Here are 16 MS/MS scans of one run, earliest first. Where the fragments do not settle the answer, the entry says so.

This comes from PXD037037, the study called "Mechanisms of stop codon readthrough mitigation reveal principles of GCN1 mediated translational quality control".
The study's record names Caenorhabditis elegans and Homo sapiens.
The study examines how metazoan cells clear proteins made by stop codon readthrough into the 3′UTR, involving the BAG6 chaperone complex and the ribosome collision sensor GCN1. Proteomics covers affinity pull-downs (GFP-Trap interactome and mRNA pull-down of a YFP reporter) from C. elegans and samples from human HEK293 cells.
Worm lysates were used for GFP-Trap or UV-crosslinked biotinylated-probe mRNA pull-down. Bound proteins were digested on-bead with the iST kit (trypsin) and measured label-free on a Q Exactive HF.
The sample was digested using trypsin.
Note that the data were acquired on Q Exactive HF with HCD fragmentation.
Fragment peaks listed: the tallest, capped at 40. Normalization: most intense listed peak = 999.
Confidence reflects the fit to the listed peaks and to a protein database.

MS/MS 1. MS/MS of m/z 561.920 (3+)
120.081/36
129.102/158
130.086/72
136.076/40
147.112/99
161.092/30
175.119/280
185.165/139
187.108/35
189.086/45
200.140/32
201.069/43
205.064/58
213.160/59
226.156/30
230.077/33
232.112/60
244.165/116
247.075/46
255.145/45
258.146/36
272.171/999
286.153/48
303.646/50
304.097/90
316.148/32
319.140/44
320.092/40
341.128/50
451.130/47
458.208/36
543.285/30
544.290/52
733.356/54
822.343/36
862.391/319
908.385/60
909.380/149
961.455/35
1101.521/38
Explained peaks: y(1) (175.12), y(2) (272.17), b(2) (247.08), b(3) (304.10), b(4) (451.13), y(2)-NH3 (255.15), int. GM[+15.9949] (205.06), int. DGM[+15.9949] (320.09)
Rank 1: MDGM[+15.9949]VPGNHQGRDPR via the M+1 peak
Reliability: toss-up, 55%

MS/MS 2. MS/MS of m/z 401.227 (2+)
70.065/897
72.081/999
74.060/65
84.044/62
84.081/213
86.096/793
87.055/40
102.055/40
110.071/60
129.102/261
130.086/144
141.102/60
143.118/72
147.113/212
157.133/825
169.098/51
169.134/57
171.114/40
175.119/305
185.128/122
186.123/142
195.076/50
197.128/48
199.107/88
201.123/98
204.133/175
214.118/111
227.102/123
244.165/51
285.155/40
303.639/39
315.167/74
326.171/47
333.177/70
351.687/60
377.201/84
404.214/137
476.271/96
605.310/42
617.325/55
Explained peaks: y(1) (147.11), y(2) (204.13), y(3) (333.18), y(4) (404.21), y(6) (617.33), b(2) (185.13), y(1)-H2O (129.10), y(1)-NH3 (130.09), y(2)-H2O (186.12), y(3)-H2O (315.17), a(2) (157.13), int. VA-CO (143.12), int. VA (171.11), int. NV (214.12), int. NVA (285.16), Imm-V (72.08), Imm-E-H2O (84.04), Imm-K-NH3 (84.08), Imm-L/I (86.10), Imm-N (87.06), Imm-E (102.06)
Rank 1: AINVAEGK
Reliability: near certain, 99%
Calculated mass: 800.4392 Da
Matched intensity: 67%

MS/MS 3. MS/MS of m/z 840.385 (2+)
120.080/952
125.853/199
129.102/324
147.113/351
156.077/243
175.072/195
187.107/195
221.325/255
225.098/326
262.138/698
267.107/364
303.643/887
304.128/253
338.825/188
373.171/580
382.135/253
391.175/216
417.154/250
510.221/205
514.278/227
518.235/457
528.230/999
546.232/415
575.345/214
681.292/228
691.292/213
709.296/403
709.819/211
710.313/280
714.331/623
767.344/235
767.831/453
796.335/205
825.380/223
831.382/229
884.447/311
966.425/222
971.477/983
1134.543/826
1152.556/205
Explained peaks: y(1) (147.11), y(2) (262.14), y(5) (714.33), y(7) (884.45), y(8) (971.48), y(9) (1134.54), b(2) (175.07), b(5) (546.23), b(6) (709.30), b(7) (796.34), b(9) (966.43), b(12)++ (709.82), b(13)++ (767.34), y(1)-H2O (129.10), y(3)-H2O (373.17), b(3)-H2O (304.13), b(6)-H2O (691.29), a(5) (518.24), p-H2O++ (831.38), int. SH (225.10), int. HE (267.11), int. HED (382.14), Imm-F (120.08)
Rank 1: SSFSHYSGLK[+58.0055]HEDK
Reliability: likely, 75%

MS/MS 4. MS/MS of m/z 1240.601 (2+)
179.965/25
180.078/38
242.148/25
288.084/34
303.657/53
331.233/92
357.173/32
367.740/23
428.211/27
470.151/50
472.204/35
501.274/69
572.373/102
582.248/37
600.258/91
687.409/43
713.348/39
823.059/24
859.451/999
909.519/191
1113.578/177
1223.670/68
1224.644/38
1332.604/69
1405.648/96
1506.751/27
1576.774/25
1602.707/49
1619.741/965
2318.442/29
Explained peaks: nothing assigned
Rank 1: no confident match

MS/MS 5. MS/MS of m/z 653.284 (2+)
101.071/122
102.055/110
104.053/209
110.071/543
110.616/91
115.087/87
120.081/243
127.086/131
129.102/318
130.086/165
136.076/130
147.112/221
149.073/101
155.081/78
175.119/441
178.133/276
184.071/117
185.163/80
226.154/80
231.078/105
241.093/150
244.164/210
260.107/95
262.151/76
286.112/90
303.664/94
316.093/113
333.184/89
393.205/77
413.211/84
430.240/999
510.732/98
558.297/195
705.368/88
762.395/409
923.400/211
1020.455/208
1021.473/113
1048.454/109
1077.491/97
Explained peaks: nothing assigned
Rank 1: no reliable match

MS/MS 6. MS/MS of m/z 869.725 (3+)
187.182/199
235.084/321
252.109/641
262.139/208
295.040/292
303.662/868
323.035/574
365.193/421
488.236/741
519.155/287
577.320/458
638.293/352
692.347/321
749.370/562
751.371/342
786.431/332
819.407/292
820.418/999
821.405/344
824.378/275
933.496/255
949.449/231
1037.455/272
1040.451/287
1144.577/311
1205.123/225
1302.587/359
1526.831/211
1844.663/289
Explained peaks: y(5) (577.32), y(6) (692.35), y(7) (749.37), y(8) (820.42), y(9) (933.50), b(2) (252.11), b(3) (365.19), b(6) (638.29), b(7) (751.37), b(9) (1040.45), b(2)-NH3 (235.08)
Rank 1: NHLSGEIC[+57.0215]EM[+15.9949]QTEELAGN[+0.9840]SETLK
Reliability: very likely, 90%
Calculated mass: 2606.1476 Da
Matched intensity: 44%

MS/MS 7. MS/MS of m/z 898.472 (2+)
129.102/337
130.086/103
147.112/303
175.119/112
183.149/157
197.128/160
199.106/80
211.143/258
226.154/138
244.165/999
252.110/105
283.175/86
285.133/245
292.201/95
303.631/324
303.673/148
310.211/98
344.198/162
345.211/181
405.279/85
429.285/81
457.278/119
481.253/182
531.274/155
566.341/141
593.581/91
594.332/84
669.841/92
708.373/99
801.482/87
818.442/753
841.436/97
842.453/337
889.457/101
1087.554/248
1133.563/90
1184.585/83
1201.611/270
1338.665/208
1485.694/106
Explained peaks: y(1) (147.11), y(2) (244.17), y(3) (345.21), y(5) (531.27), y(8) (842.45), y(11) (1087.55), y(12) (1201.61), y(13) (1338.67), y(13)++ (669.84), y(16)++ (841.44), b(2) (211.14), b(3) (310.21), b(4) (457.28), b(5) (594.33), b(6) (708.37), y(1)-H2O (129.10), y(1)-NH3 (130.09), y(2)-H2O (226.15), y(12)-NH3 (1184.59), b(3)-H2O (292.20), b(11)-H2O (1133.56), a(2) (183.15), a(4) (429.29), a(5) (566.34), p-NH3++ (889.46), int. PV (197.13), int. TP (199.11), int. HN (252.11), int. FH (285.13), int. PVFH (481.25)
Rank 1: IPVFHNGSTPTLGETPK via the M+1 peak
Reliability: near certain, 99%
Calculated mass: 1793.9312 Da
Matched intensity: 74%

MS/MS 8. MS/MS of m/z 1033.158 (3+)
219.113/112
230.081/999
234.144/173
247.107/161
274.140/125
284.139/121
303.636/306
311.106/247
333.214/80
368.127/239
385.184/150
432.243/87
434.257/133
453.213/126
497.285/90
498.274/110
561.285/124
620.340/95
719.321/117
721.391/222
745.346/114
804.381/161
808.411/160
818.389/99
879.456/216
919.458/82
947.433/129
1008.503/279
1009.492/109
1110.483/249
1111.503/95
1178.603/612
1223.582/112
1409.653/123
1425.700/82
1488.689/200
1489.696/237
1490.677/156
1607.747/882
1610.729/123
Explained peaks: nothing assigned
Rank 1: no confident match

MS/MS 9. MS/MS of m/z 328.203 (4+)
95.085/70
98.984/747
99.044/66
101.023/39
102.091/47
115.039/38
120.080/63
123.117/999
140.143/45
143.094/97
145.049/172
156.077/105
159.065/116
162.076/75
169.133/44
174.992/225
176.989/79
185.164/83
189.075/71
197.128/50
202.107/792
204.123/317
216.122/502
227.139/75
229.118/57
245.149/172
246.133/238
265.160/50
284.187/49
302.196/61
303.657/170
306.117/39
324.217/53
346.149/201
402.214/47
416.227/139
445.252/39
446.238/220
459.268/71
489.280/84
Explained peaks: nothing assigned
Rank 1: unknown

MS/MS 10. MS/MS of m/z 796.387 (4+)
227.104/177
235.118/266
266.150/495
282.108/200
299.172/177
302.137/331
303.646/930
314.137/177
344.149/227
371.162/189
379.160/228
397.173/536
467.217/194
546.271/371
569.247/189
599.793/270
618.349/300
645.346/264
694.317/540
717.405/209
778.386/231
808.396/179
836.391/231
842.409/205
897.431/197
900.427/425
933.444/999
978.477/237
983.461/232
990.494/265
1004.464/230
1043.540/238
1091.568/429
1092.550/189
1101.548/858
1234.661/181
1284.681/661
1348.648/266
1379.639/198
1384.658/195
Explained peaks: y(3) (302.14), y(7) (694.32), y(9) (836.39), y(10) (933.44), y(10)++ (467.22), y(11) (1004.46), y(12) (1101.55), y(13)++ (599.79), b(3) (314.14), b(15)++ (842.41), b(4)-H2O (397.17), b(18)-NH3++ (983.46), int. PPA (266.15)
Rank 1: DPTTPTVHLHDVQLEDPSPPAPAAPHTGPEG via the M+2 peak
Reliability: likely, 70%
Other contenders: DPTTPTVHLHDVQ[+0.9840]LEDPSPPAPAAPHTGPEG via the M+1 peak (long shot, 20%)
The extra dalton could be deamidation or an isotope peak.

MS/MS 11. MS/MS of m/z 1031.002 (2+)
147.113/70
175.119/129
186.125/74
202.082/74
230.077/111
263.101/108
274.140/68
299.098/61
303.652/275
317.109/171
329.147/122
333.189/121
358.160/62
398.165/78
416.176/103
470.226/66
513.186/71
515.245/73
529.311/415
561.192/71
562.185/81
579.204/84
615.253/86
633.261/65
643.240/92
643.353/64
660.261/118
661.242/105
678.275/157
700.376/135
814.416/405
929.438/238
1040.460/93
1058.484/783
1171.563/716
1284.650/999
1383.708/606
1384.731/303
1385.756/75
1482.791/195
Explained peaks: y(1) (175.12), y(3) (333.19), y(5) (529.31), y(6) (643.35), y(7) (700.38), y(8) (814.42), y(9) (929.44), y(10) (1058.48), y(11) (1171.56), y(12) (1284.65), y(13) (1383.71), y(14) (1482.79), b(2) (263.10), b(5) (579.20), b(6) (678.28), y(10)-H2O (1040.46), b(5)-H2O (561.19), b(5)-NH3 (562.19), b(6)-H2O (660.26), b(6)-NH3 (661.24), int. N[+0.9840]N-CO (202.08), int. N[+0.9840]N (230.08), int. SN[+0.9840]N-H2O (299.10), int. SN[+0.9840]N (317.11), int. N[+0.9840]NV (329.15), int. IED (358.16), int. SN[+0.9840]NV (416.18)
Rank 1: FDSN[+0.9840]NVVLIEDNGNPVGTR
Reliability: likely, 65%
Other contenders: FDSNN[+0.9840]VVLIEDNGNPVGTR (long shot, 30%)
Positional isomers that this scan does not fully resolve.

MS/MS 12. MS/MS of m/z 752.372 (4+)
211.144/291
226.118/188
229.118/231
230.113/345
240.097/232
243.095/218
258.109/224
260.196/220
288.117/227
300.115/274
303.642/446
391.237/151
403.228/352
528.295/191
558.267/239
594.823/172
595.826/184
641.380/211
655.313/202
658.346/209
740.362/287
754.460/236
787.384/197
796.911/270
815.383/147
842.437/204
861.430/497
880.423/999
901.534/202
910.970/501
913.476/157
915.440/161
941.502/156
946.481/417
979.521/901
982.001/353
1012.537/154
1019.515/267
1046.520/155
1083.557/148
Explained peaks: y(3) (403.23), y(5) (655.31), y(7) (880.42), y(12)++ (740.36), y(13)++ (796.91), y(14)++ (861.43), y(15)++ (910.97), y(16)++ (946.48), y(17)++ (982.00), y(18)++ (1046.52), b(2) (230.11), b(5) (658.35), b(6) (787.38), b(7) (915.44), b(9)++ (558.27), int. PQ (226.12), int. VE (229.12), int. EQ-H2O (240.10), int. EQ (258.11)
Rank 1: TQK[+58.0055]EIEQEAAVELSQLRDPQHDLDR
Reliability: likely, 70%

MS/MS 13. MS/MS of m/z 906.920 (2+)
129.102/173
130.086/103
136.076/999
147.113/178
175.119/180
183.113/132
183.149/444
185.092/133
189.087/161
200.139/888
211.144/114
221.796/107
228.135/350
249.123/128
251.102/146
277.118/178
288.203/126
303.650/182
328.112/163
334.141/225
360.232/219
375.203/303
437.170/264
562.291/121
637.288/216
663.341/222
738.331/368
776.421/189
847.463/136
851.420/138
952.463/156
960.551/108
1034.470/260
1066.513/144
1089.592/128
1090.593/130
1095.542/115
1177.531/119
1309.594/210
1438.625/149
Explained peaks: nothing assigned
Rank 1: not identified

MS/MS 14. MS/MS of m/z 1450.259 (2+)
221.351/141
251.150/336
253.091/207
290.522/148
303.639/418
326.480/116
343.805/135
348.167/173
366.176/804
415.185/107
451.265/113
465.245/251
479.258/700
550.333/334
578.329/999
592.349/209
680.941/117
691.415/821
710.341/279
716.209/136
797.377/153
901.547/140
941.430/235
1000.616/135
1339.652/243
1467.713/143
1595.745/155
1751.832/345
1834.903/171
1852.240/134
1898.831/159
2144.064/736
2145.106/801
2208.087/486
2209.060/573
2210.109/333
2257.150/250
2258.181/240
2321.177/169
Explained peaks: y(6) (710.34), y(7) (797.38), y(9) (941.43), y(13) (1339.65), y(14) (1467.71), y(15) (1595.75), y(17) (1751.83), y(21) (2208.09), y(22) (2321.18), b(2) (251.15), b(3) (366.18), b(4) (479.26), b(5) (578.33), b(6) (691.42), b(8) (901.55), b(9) (1000.62), b(3)-H2O (348.17), a(4) (451.27), a(5) (550.33), int. HD (253.09), int. HDLV (465.25)
Rank 1: LHDLVLPLVM[+15.9949]GVQQGEVLGSSPYTSSR via the M+1 peak
Reliability: near certain, 99%
Calculated mass: 2897.4957 Da
Matched intensity: 59%

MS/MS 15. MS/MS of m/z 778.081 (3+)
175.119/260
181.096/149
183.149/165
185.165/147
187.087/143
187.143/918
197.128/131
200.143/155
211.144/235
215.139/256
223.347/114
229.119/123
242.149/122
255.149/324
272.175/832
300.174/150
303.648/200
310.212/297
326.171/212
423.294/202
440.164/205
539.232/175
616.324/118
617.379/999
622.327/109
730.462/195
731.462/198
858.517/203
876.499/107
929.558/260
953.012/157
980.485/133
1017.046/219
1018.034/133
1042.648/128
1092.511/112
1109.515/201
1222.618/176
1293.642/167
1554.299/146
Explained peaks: y(1) (175.12), y(5) (617.38), y(6) (730.46), y(7) (858.52), y(8) (929.56), y(9) (1042.65), y(17)++ (953.01), y(18)++ (1017.05), b(2) (300.17), b(9) (1092.51), a(2) (272.18), int. IPV (310.21)
Rank 1: WIQGLQETNPTLAQIPVVFR with a sodium ion in place of a proton (+21.982 Da) (unlocalised)
Reliability: toss-up, 40%

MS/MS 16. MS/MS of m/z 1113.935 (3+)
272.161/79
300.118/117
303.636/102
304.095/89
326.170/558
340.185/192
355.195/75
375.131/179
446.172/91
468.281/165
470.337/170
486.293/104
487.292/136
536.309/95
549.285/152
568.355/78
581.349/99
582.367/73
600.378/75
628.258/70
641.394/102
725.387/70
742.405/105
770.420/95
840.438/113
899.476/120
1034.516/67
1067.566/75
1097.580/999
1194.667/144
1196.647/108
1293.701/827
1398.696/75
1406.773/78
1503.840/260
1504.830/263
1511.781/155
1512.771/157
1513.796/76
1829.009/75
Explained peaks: y(4) (470.34), y(6) (641.39), y(8) (899.48), y(10) (1097.58), y(10)++ (549.29), y(11) (1196.65), y(12) (1293.70), y(13) (1406.77), y(14) (1503.84), y(17) (1829.01), b(12) (1398.70), b(13) (1511.78), b(3)-H2O (300.12), int. PLD (326.17), int. PEL (340.19), int. PLDPL (536.31), int. PTEEGN (628.26)
Rank 1: STEPELIQVK[+57.0215]SELPLDPLPVPTEEGNPLLK
Reliability: long shot, 30%